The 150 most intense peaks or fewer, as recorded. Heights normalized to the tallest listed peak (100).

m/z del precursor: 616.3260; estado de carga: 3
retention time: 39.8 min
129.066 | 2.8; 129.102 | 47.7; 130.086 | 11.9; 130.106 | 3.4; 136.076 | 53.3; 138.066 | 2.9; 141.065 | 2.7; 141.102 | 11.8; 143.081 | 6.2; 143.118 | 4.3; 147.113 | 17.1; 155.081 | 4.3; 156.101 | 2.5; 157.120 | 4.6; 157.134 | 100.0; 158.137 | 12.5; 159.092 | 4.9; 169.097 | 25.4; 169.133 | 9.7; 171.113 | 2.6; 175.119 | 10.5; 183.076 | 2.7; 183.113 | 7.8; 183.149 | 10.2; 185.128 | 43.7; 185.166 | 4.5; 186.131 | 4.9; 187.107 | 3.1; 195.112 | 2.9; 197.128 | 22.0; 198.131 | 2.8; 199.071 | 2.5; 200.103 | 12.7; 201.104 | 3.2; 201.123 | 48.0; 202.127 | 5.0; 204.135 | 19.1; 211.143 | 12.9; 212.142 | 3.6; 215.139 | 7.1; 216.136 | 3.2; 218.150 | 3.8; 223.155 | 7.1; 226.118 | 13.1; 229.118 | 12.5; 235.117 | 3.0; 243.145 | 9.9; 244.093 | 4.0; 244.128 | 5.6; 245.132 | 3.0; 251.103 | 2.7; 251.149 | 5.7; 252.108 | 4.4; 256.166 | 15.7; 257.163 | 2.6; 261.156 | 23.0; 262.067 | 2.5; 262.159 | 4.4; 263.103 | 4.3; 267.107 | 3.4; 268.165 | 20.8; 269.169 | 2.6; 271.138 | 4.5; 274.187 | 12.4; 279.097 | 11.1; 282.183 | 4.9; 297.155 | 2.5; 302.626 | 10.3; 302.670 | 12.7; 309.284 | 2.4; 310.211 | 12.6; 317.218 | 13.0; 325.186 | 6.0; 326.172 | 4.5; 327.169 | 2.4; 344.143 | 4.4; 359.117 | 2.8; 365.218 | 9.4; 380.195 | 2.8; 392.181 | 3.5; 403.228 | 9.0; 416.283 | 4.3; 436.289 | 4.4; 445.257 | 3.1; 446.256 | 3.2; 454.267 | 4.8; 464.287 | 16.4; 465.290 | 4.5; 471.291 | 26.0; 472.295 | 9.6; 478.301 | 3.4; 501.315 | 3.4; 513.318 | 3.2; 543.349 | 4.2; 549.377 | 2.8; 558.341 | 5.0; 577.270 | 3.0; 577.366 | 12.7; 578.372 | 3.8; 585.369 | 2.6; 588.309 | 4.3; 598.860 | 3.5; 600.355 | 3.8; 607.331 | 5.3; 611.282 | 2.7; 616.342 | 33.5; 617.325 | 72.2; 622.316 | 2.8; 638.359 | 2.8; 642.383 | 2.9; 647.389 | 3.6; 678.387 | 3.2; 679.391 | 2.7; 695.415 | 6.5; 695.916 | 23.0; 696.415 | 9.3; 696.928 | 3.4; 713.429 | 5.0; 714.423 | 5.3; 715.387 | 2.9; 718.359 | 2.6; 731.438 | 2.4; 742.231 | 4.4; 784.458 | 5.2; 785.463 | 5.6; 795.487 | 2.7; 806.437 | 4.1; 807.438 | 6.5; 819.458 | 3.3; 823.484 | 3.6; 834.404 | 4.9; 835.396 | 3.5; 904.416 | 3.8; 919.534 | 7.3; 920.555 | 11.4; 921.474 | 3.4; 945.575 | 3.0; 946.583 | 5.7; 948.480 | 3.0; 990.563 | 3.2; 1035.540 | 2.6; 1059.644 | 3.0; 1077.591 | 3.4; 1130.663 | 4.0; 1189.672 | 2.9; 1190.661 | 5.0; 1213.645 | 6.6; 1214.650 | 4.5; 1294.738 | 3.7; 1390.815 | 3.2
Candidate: PAVPVIYDANEDFVIGK
Probability correct: 99%
Also possible: n/a
Calculated mass: 1845.9513 Da | Mass error: +2.7 ppm | Bond coverage: 13 of 16 | Order not shown by the fragments: P1-A2, Y7-A9
Fragment ions: y1-H2O = 129.10, y1-NH3 = 130.09, y1-H2O iso1 = 130.11, imm. Y = 136.08, a2 = 141.10, y1 = 147.11, b2 = 169.10, y2-NH3 = 187.11, y2 = 204.14, b3 = 268.17, b3 iso1 = 269.17, y5^2 = 282.18, internal PVI = 310.21, y3 = 317.22, b4 = 365.22, internal IYD = 392.18, y4 = 416.28, a5 = 436.29, b5 = 464.29, b5 iso1 = 465.29, a6 = 549.38, b6 = 577.37, b6 iso1 = 578.37, y6 = 678.39, y6 iso1 = 679.39, y7 = 807.44, y8 = 921.47

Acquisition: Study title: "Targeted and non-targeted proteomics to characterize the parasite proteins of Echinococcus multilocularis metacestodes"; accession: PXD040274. Derived from Echinococcus multilocularis. Vesicle tissue lysed in 8 M urea, reduced, alkylated, short SDS-PAGE, lane cut into five slices, in-gel trypsin digestion; nanoLC C18 40-min gradient on Q Exactive, data-dependent top-10 label-free acquisition. Digest: trypsin. The data were collected using HCD fragmentation.